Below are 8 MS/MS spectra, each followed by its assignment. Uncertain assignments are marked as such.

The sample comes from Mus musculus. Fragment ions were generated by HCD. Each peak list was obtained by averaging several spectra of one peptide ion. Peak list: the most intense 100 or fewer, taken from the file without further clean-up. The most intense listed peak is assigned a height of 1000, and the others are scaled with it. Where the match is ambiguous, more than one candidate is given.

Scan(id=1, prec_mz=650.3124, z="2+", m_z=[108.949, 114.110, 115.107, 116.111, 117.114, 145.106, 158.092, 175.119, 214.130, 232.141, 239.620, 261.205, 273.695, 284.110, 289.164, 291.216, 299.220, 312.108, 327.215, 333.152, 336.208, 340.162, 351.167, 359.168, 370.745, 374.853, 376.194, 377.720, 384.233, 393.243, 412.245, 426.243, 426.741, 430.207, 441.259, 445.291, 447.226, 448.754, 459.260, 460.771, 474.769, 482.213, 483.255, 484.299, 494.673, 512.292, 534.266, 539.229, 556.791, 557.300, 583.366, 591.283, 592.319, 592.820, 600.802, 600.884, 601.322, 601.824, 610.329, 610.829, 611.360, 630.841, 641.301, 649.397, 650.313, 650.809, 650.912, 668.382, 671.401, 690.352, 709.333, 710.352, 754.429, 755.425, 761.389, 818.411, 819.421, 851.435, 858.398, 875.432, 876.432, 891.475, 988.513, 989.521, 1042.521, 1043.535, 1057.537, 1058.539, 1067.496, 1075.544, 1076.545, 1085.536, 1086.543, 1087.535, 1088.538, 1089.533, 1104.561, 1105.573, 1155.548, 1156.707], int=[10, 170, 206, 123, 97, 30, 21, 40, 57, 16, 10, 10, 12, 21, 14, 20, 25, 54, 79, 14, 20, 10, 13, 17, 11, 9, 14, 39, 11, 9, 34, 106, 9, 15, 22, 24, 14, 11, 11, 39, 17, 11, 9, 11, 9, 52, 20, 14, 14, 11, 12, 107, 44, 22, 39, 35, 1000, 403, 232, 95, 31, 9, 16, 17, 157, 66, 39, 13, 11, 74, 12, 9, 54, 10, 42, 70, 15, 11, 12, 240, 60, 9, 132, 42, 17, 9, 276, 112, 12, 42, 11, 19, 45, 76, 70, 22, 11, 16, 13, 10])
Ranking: {"[iTRAQ4plex]-S[Phospho]LGGAVGSASGGR": "99%"}
Ions assigned: 601.322 precursor-H3PO4^2; 601.824 precursor-H3PO4^2+i; 875.432 y11; 115.107 reporter ion; 114.110 reporter ion; 650.313 precursor^2; 988.513 y12; 116.111 reporter ion; 591.283 y7; 117.114 reporter ion; 327.215 b2-H3PO4; 690.352 y8; 818.411 y10; 650.809 precursor^2+i; 876.432 y11+i; 214.130 y2-H2O; 312.108 b1; 512.292 b5-H3PO4; 761.389 y9; 989.521 y12+i; 175.119 y1; 611.360 b6-H3PO4; 145.106 cleaved tag; 441.259 b4-H3PO4; 158.092 y1-NH3; 284.110 a1; 534.266 y6; 359.168 y4-NH3; 641.301 precursor-H2O^2; 232.141 y2; 430.207 y5-NH3; 819.421 y10+i; 289.164 y3; 539.229 b4; 376.194 y4; 447.226 y5; 668.382 b7-H3PO4; 709.333 b6; 858.398 y11-NH3; 384.233 b3-H3PO4; 482.213 b3

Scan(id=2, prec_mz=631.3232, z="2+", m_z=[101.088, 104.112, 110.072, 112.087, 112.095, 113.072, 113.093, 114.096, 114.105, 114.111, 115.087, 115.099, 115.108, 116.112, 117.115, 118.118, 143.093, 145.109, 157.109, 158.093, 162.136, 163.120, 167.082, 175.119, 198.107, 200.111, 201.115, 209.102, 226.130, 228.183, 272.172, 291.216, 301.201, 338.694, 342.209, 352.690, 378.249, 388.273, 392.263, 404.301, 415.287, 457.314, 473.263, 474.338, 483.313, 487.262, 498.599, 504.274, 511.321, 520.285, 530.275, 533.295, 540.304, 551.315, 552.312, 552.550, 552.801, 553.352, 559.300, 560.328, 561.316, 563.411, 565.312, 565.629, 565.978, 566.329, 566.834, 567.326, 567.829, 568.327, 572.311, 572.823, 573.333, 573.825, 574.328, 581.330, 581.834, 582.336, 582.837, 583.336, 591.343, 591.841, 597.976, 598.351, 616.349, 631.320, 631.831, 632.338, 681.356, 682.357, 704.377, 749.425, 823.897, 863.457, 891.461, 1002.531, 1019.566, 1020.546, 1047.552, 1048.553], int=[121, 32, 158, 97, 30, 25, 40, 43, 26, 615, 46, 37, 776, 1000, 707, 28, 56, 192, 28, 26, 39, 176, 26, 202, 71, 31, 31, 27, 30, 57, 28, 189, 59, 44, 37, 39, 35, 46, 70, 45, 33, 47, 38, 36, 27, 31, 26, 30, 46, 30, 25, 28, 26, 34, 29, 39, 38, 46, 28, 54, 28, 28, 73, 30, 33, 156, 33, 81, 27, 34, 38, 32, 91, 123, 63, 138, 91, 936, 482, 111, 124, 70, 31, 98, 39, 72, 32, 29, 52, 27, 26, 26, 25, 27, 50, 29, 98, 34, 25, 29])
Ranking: {"[iTRAQ4plex]-RLS[Phospho]DSSTK[iTRAQ4plex]": "99%"}
Ions assigned: 116.112 reporter ion; 582.336 precursor-H3PO4^2; 115.108 reporter ion; 117.115 reporter ion; 114.111 reporter ion; 582.837 precursor-H3PO4^2+i; 145.109 cleaved tag; 291.216 y1; 566.329 y4; 583.336 precursor-H3PO4^2+2i; 598.351 b4-H3PO4; 112.087 imm. R-NH3; 567.326 y4+i; 631.320 precursor^2; 392.263 y2; 681.356 y5; 568.327 y4+2i; 631.831 precursor^2+i; 632.338 precursor^2+2i; 118.118 reporter ion+i; 863.457 y7-H3PO4; 682.357 y5+i; 483.313 b3-H3PO4; 114.105 reporter ion

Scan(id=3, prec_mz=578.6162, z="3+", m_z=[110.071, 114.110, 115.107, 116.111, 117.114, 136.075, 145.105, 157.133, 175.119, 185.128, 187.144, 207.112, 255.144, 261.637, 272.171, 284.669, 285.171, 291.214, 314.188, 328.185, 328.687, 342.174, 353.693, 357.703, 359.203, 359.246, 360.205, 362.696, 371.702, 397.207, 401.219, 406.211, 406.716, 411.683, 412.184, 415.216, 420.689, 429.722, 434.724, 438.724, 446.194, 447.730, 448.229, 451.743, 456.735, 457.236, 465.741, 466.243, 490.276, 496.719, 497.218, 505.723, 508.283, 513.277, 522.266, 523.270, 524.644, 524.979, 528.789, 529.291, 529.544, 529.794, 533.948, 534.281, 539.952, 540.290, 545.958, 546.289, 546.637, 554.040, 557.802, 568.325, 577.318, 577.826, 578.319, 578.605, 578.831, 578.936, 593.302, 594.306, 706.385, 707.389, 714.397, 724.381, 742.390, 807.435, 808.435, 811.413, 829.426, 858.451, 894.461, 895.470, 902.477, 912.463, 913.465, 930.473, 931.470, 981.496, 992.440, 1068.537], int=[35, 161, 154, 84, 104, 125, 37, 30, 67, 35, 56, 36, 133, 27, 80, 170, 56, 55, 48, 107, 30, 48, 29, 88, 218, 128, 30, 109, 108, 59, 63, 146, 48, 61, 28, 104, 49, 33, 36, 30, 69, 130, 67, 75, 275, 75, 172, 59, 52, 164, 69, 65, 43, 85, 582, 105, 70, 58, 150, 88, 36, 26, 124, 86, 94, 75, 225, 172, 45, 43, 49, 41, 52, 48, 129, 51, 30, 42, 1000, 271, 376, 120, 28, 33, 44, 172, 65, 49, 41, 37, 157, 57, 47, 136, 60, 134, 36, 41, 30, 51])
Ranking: {"[iTRAQ4plex]-RTPS[Phospho]SSSTLAYSPR": "95%"}
Ions assigned: 593.302 y5; 522.266 y4; 706.385 y6; 594.306 y5+i; 545.958 precursor-H3PO4^3; 359.203 y3; 465.741 b8-H3PO4^2; 546.289 precursor-H3PO4^3+i; 807.435 y7; 284.669 b4-H3PO4^2; 114.110 reporter ion; 894.461 y8; 115.107 reporter ion; 930.473 b8-H3PO4; 255.144 y2-NH3; 136.075 imm. Y; 707.389 y6+i; 371.702 b6-H3PO4^2; 328.185 b5-H3PO4^2; 523.270 y4+i; 117.114 reporter ion; 415.216 b7-H3PO4^2; 116.111 reporter ion; 272.171 y2; 175.119 y1; 505.723 b8-H2O^2; 808.435 y7+i; 411.683 b6-H2O^2; 466.243 b8-H3PO4^2+i; 895.470 y8+i; 285.171 b4-H3PO4^2+i; 1068.537 y10; 420.689 b6^2; 557.802 b10-H3PO4^2; 342.174 y3-NH3; 742.390 b6-H3PO4; 568.325 b4-H3PO4; 981.496 y9; 829.426 b7-H3PO4; 145.105 cleaved tag; 931.470 b8-H3PO4+i; 185.128 internal-LA; 328.687 b5-H3PO4^2+i; 360.205 y3+i; 157.133 internal-LA-CO; 353.693 y6^2; 412.184 b6-H2O^2+i; 261.637 y4^2

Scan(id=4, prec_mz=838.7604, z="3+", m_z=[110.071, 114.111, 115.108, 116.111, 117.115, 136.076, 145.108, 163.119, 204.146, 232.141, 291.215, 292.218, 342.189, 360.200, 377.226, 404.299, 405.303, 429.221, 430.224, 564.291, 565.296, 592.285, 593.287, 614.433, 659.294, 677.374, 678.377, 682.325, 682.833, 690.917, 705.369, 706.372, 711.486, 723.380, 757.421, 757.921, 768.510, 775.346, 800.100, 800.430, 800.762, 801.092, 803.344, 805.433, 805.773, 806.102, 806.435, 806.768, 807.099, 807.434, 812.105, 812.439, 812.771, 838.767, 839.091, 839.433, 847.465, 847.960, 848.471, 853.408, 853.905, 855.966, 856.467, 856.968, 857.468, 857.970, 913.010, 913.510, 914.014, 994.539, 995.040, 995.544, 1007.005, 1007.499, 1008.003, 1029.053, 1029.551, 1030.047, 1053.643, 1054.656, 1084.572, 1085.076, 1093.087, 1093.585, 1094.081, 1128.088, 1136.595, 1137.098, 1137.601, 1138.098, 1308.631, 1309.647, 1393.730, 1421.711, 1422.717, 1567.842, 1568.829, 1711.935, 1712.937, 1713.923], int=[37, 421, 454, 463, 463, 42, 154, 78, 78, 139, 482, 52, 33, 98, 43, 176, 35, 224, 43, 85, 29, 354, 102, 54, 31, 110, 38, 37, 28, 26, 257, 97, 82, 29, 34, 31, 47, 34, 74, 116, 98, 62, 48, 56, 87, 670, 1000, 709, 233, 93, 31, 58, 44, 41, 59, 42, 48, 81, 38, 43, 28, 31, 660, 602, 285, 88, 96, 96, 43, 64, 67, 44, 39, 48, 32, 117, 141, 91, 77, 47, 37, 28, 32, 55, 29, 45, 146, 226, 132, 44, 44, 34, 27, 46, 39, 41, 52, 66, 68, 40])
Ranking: {"[iTRAQ4plex]-SQS[Phospho]YIPTSGC[Carbamidomethyl]RPSTGPPLIK[iTRAQ4plex]": "99%"}
Ions assigned: 806.435 precursor-H3PO4^3+i; 806.768 precursor-H3PO4^3+2i; 806.102 precursor-H3PO4^3; 856.467 y15^2; 856.968 y15^2+i; 291.215 y1; 116.111 reporter ion; 117.115 reporter ion; 115.108 reporter ion; 114.111 reporter ion; 592.285 b4-H3PO4; 857.468 y15^2+2i; 705.369 b5-H3PO4; 807.099 precursor-H3PO4^3+3i; 429.221 b3-H3PO4; 404.299 y2; 145.108 cleaved tag; 1029.551 y18-H3PO4^2+i; 232.141 b1; 1029.053 y18-H3PO4^2; 593.287 b4-H3PO4+i; 360.200 b2; 706.372 b5-H3PO4+i; 913.510 y16^2+i; 913.010 y16^2; 1030.047 y18-H3PO4^2+2i; 857.970 y15^2+3i; 711.486 y5; 847.960 y15-NH3^2; 204.146 a1; 1053.643 y9; 1712.937 y15+i; 995.040 y17^2+i; 1711.935 y15; 994.539 y17^2; 839.091 precursor^3+i; 1093.585 y19-H3PO4^2+i; 614.433 y4; 292.218 y1+i; 803.344 b5; 847.465 y15-H2O^2; 1007.499 b18-H3PO4^2+i; 1054.656 y9+i; 768.510 y6; 995.544 y17^2+2i; 430.224 b3-H3PO4+i; 853.408 b15-H3PO4^2; 914.014 y16^2+2i; 136.076 imm. Y; 839.433 precursor^3+2i; 838.767 precursor^3; 1713.923 y15+2i; 1007.005 b18-H3PO4^2; 848.471 y15-NH3^2+i; 682.325 b11-H3PO4^2; 405.303 y2+i; 775.346 a5; 757.421 y13^2; 342.189 b2-H2O; 1008.003 b18-H3PO4^2+2i; 1093.087 y19-H3PO4^2; 659.294 internal-PTSGC[Carbamidomethyl]R; 757.921 y13^2+i; 1094.081 y19-H3PO4^2+2i; 853.905 b15-H3PO4^2+i; 682.833 b11-H3PO4^2+i

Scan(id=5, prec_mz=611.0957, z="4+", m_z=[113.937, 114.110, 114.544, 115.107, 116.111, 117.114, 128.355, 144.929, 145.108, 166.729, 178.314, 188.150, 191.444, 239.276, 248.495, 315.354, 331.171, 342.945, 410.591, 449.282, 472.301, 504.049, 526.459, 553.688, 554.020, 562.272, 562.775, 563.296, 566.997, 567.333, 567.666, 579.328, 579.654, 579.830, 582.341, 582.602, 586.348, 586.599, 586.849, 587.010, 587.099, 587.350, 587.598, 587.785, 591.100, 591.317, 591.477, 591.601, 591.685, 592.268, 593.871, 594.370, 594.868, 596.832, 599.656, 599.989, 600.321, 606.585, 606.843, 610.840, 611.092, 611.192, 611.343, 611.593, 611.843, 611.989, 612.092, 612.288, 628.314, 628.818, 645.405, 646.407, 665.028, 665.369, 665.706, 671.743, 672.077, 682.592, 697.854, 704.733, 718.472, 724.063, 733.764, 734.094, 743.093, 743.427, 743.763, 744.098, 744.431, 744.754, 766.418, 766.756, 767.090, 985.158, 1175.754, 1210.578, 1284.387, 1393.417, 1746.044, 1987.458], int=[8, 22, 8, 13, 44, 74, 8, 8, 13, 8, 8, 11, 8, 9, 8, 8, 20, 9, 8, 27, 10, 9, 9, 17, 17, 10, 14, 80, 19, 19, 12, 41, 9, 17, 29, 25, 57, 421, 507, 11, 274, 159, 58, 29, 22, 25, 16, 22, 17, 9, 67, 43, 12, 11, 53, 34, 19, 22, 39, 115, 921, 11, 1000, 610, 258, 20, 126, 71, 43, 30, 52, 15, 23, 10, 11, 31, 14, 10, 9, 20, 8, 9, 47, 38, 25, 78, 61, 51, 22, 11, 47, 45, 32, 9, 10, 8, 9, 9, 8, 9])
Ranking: {"[iTRAQ4plex]-ADSRES[Phospho]LK[iTRAQ4plex]PATK[iTRAQ4plex]PVASK[iTRAQ4plex]": "50%", "[iTRAQ4plex]-ADS[Phospho]RESLK[iTRAQ4plex]PATK[iTRAQ4plex]PVASK[iTRAQ4plex]": "40%"}
Same sequence; the site is what is uncertain.
Ions assigned under the best match: 611.343 precursor^4+i; 611.092 precursor^4; 611.593 precursor^4+2i; 586.849 precursor-H3PO4^4+i; 586.599 precursor-H3PO4^4; 587.099 precursor-H3PO4^4+2i; 611.843 precursor^4+3i; 587.350 precursor-H3PO4^4+3i; 117.114 reporter ion; 593.871 y9^2; 599.656 b12^3; 645.405 y5; 116.111 reporter ion; 594.370 y9^2+i; 628.314 b8^2; 579.328 b8-H3PO4^2; 606.843 precursor-NH3^4; 599.989 b12^3+i; 628.818 b8^2+i; 449.282 y3; 665.028 b14^3; 606.585 precursor-H2O^4; 114.110 reporter ion; 331.171 b2; 600.321 b12^3+2i; 579.830 b8-H3PO4^2+i; 646.407 y5+i; 145.108 cleaved tag; 115.107 reporter ion; 594.868 y9^2+2i; 665.706 b14^3+2i; 188.150 a1; 665.369 b14^3+i

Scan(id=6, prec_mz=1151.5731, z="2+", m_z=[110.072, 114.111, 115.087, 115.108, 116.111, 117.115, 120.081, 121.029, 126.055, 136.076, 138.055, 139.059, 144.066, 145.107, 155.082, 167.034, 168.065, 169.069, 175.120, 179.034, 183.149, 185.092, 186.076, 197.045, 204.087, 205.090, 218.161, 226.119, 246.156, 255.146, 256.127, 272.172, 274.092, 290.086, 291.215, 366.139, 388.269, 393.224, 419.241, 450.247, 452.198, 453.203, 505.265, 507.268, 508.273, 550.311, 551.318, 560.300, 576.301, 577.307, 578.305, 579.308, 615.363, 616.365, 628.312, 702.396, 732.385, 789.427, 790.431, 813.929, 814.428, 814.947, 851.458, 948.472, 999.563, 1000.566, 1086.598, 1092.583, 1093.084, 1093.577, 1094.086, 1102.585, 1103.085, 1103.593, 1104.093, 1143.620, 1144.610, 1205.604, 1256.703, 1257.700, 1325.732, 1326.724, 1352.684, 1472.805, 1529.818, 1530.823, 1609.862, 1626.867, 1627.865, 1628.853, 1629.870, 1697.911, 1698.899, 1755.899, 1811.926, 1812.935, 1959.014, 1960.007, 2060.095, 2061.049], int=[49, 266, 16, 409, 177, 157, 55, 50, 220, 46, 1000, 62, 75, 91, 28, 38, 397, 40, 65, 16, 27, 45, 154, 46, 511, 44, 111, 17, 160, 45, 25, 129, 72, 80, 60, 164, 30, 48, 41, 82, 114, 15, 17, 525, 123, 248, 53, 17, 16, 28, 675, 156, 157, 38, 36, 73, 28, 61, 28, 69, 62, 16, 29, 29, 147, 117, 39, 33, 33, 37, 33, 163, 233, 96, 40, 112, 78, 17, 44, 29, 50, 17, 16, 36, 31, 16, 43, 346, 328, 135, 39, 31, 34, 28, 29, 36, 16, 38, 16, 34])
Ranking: {"[iTRAQ4plex]-TFGGAPGFS[Phospho]LGSPLSSPVFPR": "99%"}
Ions assigned: 578.305 b5; 507.268 b4; 115.108 reporter ion; 1626.867 y16-H3PO4; 1627.865 y16-H3PO4+i; 114.111 reporter ion; 550.311 a5; 1103.085 precursor-H3PO4^2+i; 116.111 reporter ion; 1102.585 precursor-H3PO4^2; 246.156 b1; 615.363 y5; 117.115 reporter ion; 579.308 b5+i; 999.563 y9; 1628.853 y16-H3PO4+2i; 272.172 y2; 508.273 b4+i; 1000.566 y9+i; 1143.620 y11; 218.161 a1; 1103.593 precursor-H3PO4^2+2i; 145.107 cleaved tag; 450.247 b3; 1144.610 y11+i; 702.396 y6; 813.929 y16-H3PO4^2; 175.120 y1; 814.428 y16-H3PO4^2+i; 789.427 y7; 120.081 imm. F; 551.318 a5+i; 1325.732 y13-H3PO4; 393.224 b2; 185.092 internal-SP; 255.146 y2-NH3; 1256.703 y12; 419.241 y3; 1104.093 precursor-H3PO4^2+3i; 1086.598 y10; 1629.870 y16-H3PO4+3i; 616.365 y5+i; 1472.805 y14-H3PO4; 1812.935 y19-H3PO4+i; 1698.899 y17-H3PO4+i; 1529.818 y15-H3PO4; 1697.911 y17-H3PO4; 1811.926 y19-H3PO4; 1257.700 y12+i; 948.472 b9-H3PO4; 790.431 y7+i; 732.385 b7; 155.082 internal-PG; 226.119 internal-GAP; 1205.604 b12-H3PO4; 1326.724 y13-H3PO4+i; 560.300 b5-H2O; 1530.823 y15-H3PO4+i; 1959.014 y20-H3PO4

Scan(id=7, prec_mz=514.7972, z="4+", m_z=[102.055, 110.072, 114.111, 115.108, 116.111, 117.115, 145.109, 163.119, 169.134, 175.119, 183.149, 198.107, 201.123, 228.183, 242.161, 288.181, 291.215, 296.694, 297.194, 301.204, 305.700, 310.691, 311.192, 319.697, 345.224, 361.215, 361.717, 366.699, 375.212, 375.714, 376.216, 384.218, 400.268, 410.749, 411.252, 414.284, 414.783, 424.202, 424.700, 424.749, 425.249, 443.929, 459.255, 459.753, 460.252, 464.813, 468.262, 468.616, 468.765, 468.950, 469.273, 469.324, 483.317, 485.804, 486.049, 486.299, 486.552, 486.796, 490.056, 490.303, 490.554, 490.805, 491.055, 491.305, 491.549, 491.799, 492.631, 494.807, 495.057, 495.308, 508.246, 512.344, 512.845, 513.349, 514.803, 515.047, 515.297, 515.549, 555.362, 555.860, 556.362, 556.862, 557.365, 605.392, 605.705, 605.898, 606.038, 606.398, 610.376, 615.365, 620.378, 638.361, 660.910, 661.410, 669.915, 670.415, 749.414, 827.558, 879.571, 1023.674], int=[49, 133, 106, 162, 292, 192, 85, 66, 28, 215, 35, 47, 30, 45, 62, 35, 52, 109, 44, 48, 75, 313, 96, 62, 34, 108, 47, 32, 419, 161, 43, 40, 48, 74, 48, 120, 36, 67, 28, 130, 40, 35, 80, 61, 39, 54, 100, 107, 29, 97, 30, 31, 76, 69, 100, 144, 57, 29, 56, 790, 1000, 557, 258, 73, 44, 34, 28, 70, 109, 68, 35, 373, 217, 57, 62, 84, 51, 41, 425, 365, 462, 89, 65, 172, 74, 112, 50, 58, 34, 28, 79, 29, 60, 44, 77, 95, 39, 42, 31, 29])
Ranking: {"[iTRAQ4plex]-RIS[Phospho]HEVSPVK[iTRAQ4plex]PIAVR": "99%"}
Ions assigned: 490.554 precursor-H3PO4^4+i; 490.303 precursor-H3PO4^4; 490.805 precursor-H3PO4^4+2i; 556.362 internal-SPVK[iTRAQ4plex]; 555.362 y5; 375.212 b5-H3PO4^2; 512.344 y8^2; 310.691 b4-H3PO4^2; 116.111 reporter ion; 491.055 precursor-H3PO4^4+3i; 512.845 y8^2+i; 175.119 y1; 117.115 reporter ion; 605.392 y10^2; 115.108 reporter ion; 375.714 b5-H3PO4^2+i; 110.072 imm. H; 424.749 b6-H3PO4^2; 605.898 y10^2+i; 114.111 reporter ion; 468.262 b7-H3PO4^2; 311.192 b4-H3PO4^2+i; 670.415 y11^2+i; 145.109 cleaved tag; 515.047 precursor^4+i; 620.378 b4-H3PO4; 669.915 y11^2; 483.317 b3-H3PO4; 424.202 b5^2; 557.365 internal-SPVK[iTRAQ4plex]+i; 514.803 precursor^4; 242.161 b3-H3PO4^2; 660.910 y11-H2O^2; 606.398 y10^2+2i; 513.349 y8^2+2i; 515.297 precursor^4+2i; 102.055 imm. E; 661.410 y11-H2O^2+i; 376.216 b5-H3PO4^2+2i; 827.558 y6; 515.549 precursor^4+3i; 425.249 b6-H3PO4^2+i; 749.414 b5-H3PO4; 508.246 b7-H2O^2; 345.224 y3; 469.324 internal-PVK[iTRAQ4plex]; 469.273 b7-H3PO4^2+2i; 468.765 b7-H3PO4^2+i; 1023.674 y8; 424.700 b5^2+i; 492.631 y12^3

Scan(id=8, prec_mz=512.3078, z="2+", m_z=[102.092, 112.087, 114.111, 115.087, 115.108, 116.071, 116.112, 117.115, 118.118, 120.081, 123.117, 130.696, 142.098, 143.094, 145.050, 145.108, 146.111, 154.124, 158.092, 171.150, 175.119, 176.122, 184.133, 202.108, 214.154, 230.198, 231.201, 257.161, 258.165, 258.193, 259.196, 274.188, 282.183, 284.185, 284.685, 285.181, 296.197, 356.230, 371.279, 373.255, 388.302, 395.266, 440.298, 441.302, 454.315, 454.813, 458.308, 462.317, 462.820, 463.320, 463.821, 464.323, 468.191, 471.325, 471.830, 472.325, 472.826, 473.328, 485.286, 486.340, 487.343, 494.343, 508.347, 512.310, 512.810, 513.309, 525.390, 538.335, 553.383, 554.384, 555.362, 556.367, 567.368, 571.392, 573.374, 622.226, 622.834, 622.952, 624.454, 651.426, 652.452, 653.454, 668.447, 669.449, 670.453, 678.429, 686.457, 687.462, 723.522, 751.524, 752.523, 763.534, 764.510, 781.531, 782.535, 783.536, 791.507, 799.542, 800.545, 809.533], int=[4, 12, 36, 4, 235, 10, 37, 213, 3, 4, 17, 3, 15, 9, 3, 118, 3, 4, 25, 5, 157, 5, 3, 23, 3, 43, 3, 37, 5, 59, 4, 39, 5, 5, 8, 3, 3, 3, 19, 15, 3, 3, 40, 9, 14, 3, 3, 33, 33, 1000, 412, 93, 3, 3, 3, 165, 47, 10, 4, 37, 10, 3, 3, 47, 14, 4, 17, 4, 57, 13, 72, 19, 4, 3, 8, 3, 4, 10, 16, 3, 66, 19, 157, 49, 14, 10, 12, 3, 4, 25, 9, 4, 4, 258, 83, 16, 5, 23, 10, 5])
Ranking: {"[iTRAQ4plex]-LLS[Phospho]LVVR": "50%", "[iTRAQ4plex]-LIS[Phospho]LVVR": "50%"}
I/L variants: identical fragment masses.
Ions assigned under the best match: 463.320 precursor-H3PO4^2; 463.821 precursor-H3PO4^2+i; 115.108 reporter ion; 117.115 reporter ion; 175.119 y1; 668.447 y6-H3PO4; 145.108 cleaved tag; 464.323 precursor-H3PO4^2+2i; 555.362 y5-H3PO4; 652.452 b5-H3PO4; 258.193 b1; 553.383 b4-H3PO4; 669.449 y6-H3PO4+i; 512.310 precursor^2; 230.198 a1; 440.298 b3-H3PO4; 274.188 y2; 116.112 reporter ion; 257.161 y2-NH3; 486.340 y4; 114.111 reporter ion; 751.524 b6-H3PO4; 158.092 y1-NH3; 653.454 b5-H3PO4+i; 371.279 b2; 556.367 y5-H3PO4+i; 373.255 y3; 512.810 precursor^2+i; 670.453 y6-H3PO4+2i; 554.384 b4-H3PO4+i; 112.087 imm. R-NH3; 487.343 y4+i; 441.302 b3-H3PO4+i; 752.523 b6-H3PO4+i; 176.122 y1+i; 258.165 y2-NH3+i; 259.196 b1+i; 513.309 precursor^2+2i; 146.111 cleaved tag+i; 356.230 y3-NH3; 118.118 reporter ion+i; 231.201 a1+i